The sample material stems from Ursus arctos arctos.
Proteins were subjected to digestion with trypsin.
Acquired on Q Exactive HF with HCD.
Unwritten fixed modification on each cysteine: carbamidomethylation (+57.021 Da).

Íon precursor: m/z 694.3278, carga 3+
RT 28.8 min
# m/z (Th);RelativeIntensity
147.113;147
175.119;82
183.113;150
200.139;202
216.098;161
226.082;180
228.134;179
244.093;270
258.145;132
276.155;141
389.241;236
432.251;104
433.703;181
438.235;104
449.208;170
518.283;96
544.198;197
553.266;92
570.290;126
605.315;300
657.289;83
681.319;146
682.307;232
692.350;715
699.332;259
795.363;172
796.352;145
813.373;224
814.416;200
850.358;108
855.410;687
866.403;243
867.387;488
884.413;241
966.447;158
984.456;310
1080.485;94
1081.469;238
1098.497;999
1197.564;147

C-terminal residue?
It is lysine (K).

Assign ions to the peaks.
y1 +K = 147.113 | y2 +E = 276.155 | y3 +L = 389.241 | y4 +E = 518.283 | y5 +S = 605.315 | y6 +S = 692.350 | y7 +Y = 855.410 | y8 +E = 984.456 | y9 +N = 1098.497 | y10 +V = 1197.564 | b2 +QV = 228.134 | b5 +IDN = 570.290 | b6 +E = 699.332 | b7 +N = 813.373 | b8 +A = 884.413 | y2-18 = 258.145 | y9-17 = 1081.469 | b4-18 = 438.235 | b5-17 = 553.266 | b6-18 = 681.319 | b6-17 = 682.307 | b7-18 = 795.363 | b7-17 = 796.352 | b8-18 = 866.403 | b8-17 = 867.387 | b9-17 = 966.447 | a2 = 200.139 | int NE-28 = 216.098 | int NE-18 = 226.082 | int NE = 244.093

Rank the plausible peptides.
- QVIDNENAVNEYSSELEK (confident)

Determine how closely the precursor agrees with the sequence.
Expected m/z 694.3272; deviation +0.9 ppm.

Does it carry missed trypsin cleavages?
None.